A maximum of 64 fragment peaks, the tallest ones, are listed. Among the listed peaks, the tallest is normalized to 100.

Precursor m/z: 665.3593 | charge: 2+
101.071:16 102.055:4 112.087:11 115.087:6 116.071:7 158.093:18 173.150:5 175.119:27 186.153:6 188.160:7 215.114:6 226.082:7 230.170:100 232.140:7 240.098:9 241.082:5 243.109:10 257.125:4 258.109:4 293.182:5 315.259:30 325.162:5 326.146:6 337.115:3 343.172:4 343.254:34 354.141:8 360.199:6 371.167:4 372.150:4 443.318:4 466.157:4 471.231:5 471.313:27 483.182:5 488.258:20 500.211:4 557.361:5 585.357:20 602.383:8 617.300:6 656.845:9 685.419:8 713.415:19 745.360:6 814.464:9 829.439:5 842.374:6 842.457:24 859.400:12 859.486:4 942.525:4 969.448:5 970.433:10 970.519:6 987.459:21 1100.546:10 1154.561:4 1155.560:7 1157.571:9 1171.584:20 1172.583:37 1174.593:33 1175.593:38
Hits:
* [TMT6plex]-IQNQEQQGR (prob. 0.99)
Modified residues: a TMT 6/10/11-plex tag on the N-terminus; Chemical formula: C51[13C]4H93N18[15N]O19; Theoretical neutral mass: 1328.7000 Da; Precursor mass error: +3.1 ppm; Intensity explained: 68%; Protein match: Titin (Ttn, A2ASS6); Residues: 35158-35166; Species: Mus musculus; Measured neutral mass: 1328.704 Da; Order not fixed by the main ion series: none
Fragment ions: 101.071 (imm. Q), 102.055 (imm. E), 112.087 (imm. R-NH3), 158.093 (y1-NH3), 175.119 (y1), 215.114 (y2-NH3), 230.170 (cleaved tag), 232.140 (y2), 240.098 (QE-H2O internal), 243.109 (QN internal), 257.125 (QQ internal), 258.109 (QE internal), 315.259 (a1), 343.172 (y3-NH3), 343.254 (b1), 354.141 (NQE-H2O internal), 360.199 (y3), 371.167 (QNQ internal), 372.150 (NQE internal), 443.318 (a2), 471.231 (y4-NH3), 471.313 (b2), 488.258 (y4), 500.211 (QNQE internal), 557.361 (a3), 585.357 (b3), 617.300 (y5), 656.845 (prec-NH3(2+)), 685.419 (a4), 713.415 (b4), 745.360 (y6), 814.464 (a5), 842.374 (y7-NH3), 842.457 (b5), 859.400 (y7), 942.525 (a6), 969.448 (y8-H2O), 970.433 (y8-NH3), 970.519 (b6), 987.459 (y8)

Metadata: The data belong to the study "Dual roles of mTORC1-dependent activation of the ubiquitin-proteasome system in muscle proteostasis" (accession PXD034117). Derived from Mus musculus. Protein digestion was performed with trypsin. These spectra were measured on Q Exactive HF.